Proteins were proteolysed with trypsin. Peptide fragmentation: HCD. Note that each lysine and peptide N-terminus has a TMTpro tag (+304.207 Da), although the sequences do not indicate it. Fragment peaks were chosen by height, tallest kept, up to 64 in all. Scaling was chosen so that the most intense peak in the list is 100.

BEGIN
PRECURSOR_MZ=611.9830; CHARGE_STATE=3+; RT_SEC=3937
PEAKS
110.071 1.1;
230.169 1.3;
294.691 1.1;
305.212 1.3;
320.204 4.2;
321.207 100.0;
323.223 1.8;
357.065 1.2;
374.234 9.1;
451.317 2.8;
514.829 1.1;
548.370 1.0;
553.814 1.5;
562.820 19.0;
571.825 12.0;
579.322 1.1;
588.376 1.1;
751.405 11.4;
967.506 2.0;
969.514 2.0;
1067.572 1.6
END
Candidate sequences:
* EVGDY[Phospho]GQLHK, very low, 25%
* something unlisted, moderate, 75%
Observed mass: 1832.927 Da
Matched peaks:
| m/z | ion |
|---|---|
| 451.317 | y1 |
| 588.376 | y2 |
| 294.691 | y2^2+ |
| 579.322 | p-98^3+ |
| 110.071 | imm H |
| 305.212 | intact tag |